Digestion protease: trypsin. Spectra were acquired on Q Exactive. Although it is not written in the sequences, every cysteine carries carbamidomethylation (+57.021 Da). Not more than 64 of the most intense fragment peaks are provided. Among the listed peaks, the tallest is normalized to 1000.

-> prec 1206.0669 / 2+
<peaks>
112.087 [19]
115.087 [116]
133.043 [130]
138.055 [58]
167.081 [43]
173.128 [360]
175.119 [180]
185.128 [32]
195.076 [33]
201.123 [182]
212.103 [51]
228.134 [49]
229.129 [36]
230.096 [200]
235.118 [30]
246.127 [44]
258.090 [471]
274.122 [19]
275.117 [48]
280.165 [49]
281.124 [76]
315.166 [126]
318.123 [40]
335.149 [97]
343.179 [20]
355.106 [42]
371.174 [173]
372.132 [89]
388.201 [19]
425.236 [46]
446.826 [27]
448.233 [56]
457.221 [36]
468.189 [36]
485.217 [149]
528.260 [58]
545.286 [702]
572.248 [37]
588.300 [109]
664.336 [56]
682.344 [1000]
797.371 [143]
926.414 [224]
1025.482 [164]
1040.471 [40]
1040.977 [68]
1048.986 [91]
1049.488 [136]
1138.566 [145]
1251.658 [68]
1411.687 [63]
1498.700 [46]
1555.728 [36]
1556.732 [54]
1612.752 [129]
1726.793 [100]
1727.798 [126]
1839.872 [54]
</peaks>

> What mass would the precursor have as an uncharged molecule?
Taking the proton mass 1.00728 off the m/z and then multiplying by 2 gives 2410.119 Da.

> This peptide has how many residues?
The peptide has 21 residues.

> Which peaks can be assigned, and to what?
y1 +R at 175.119 | y2 +C at 335.149 | y3 +L at 448.233 | y4 +P at 545.286 | y5 +H at 682.344 | y6 +D at 797.371 | y7 +E at 926.414 | y8 +V at 1025.482 | y9 +L at 1138.566 | y10 +L at 1251.658 | y11 +C at 1411.687 | y12 +S at 1498.700 | y13 +G at 1555.728 | y14 +G at 1612.752 | y15 +N at 1726.793 | y16 +L at 1839.872 | y18(2+) +PC at 1048.986 | b2 +SI at 201.123 | b3 +N at 315.166 | b5 +PC at 572.248 | y2-NH3 at 318.123 | y4-NH3 at 528.260 | y18-NH3(2+) at 1040.471 | a2 at 173.128 | internal NP at 212.103 | internal IN at 228.134 | internal PC-CO at 230.096 | internal HP at 235.118 | internal CL-CO at 246.127 | internal PC at 258.090 | internal CL at 274.122 | internal PCL at 371.174 | internal NPC at 372.132 | internal INPC at 485.217 | immonium R-NH3 at 112.087 | immonium C(cam) at 133.043 | y18-NH3(2+) iso1 at 1040.977 | y18(2+) iso1 at 1049.488 | y13 iso1 at 1556.732 | y15 iso1 at 1727.798

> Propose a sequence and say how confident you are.
SINPCLNGGSCLLVEDHPLCR (high, 99%)

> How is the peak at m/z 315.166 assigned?
The peak at m/z 315.166 is the ion b3, which here means the first 3 residues (SIN), charge 1+.

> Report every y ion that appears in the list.
y1, y2, y3, y4, y5, y6, y7, y8, y9, y10, y11, y12, y13, y14, y15, y16 and y18.